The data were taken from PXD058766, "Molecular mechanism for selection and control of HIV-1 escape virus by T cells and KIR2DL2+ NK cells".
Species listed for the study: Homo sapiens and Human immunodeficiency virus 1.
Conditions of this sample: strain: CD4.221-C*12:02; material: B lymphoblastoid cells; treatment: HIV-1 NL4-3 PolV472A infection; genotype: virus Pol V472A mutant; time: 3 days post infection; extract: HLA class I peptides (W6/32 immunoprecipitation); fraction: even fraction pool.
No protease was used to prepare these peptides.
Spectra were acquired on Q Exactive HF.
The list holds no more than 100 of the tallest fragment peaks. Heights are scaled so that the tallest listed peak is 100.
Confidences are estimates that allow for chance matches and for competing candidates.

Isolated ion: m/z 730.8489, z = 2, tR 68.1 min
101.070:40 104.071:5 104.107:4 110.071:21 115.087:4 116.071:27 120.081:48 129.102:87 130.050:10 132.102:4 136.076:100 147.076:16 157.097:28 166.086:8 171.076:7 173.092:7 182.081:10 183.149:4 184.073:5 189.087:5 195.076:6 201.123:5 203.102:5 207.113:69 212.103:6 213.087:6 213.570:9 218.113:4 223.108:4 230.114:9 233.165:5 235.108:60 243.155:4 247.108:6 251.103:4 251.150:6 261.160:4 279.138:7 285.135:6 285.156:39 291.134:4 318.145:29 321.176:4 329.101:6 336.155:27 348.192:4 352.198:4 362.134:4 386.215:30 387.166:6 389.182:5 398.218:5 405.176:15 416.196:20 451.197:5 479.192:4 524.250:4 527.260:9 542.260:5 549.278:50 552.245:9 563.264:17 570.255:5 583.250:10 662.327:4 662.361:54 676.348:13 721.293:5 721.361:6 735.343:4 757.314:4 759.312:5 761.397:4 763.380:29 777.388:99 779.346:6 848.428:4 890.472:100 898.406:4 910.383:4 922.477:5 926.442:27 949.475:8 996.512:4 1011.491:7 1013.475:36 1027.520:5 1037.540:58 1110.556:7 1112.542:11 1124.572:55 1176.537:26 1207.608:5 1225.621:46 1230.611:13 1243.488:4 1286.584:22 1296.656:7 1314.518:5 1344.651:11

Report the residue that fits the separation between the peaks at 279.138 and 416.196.
They sit 137.058 apart, and that matches histidine (H) (residue mass 137.059).

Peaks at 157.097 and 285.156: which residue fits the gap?
That is a gap of 128.059, so it matches glutamine (Q) (residue mass 128.059).

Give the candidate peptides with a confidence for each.
GVQYSYSLFHLM(ox), near certain

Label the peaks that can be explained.
Q immonium 101.070, H immonium 110.071, F immonium 120.081, a2 129.102, Y immonium 136.076, b2 157.097, y2 279.138, b3 285.156, int(SLF) 348.192, y3-CH4SO 352.198, int(LFH) 398.218, y3 416.196, y4 563.264, y5 676.348, y6 763.380, y7 926.442, y8-CH4SO 949.475, y8 1013.475, y9-CH4SO 1112.542, y9 1176.537, y10-H2O 1286.584
Likely interfering peptide: YATSFLDLYRNP, 2+, precursor 730.37. Ions: y1 116.071, y2 230.114, b2 235.108, b3 336.155, y3 386.215, y4 549.278, b5 570.255, y5 662.361, y6 777.388, y7 890.472, y8 1037.540, y9 1124.572, y10 1225.621, b10 1230.611, y11 1296.656, b11 1344.651